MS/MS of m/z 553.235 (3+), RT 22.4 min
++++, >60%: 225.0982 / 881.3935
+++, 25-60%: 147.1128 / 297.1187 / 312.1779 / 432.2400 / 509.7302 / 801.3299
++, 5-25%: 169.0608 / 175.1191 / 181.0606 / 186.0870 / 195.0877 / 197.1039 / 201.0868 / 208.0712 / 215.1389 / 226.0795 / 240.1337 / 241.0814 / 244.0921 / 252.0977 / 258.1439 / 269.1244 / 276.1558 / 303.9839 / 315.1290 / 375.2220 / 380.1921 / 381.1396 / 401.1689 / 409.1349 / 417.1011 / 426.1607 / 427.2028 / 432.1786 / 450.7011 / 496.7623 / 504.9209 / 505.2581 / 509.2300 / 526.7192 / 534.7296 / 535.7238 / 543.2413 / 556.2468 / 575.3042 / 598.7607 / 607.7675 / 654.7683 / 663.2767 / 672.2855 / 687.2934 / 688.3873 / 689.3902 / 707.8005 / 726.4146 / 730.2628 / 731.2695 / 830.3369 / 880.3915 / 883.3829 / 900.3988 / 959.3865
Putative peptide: ENAEEGQVNMEN[+0.9840]HR (99%)
Formula: C64H100N22O28S | Calculated monoisotopic mass: 1656.6798 Da | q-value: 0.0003 | Species: Bos taurus | Precursor neutral mass: 1656.683 Da
Peaks accounted for: 175.1191 y1, 226.0795 b2-H2O, 244.0921 b2, 297.1187 b3-H2O, 312.1779 y2, 315.1290 b3, 401.1689 y6++, 426.1607 b4-H2O, 427.2028 y3, 450.7011 y7++, 534.7296 y9-NH3++, 543.2413 y9++, 556.2468 y4, 598.7607 y10-H2O++, 607.7675 y10++, 663.2767 y11-H2O++, 672.2855 y11++, 687.2934 y5, 707.8005 y12++, 801.3299 y6, 883.3829 y7-NH3, 900.3988 y7

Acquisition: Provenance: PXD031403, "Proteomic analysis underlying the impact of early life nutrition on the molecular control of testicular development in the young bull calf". The sample comes from Bos taurus. Digestion protease: trypsin. Fragment spectra were generated by HCD and measured on Q Exactive.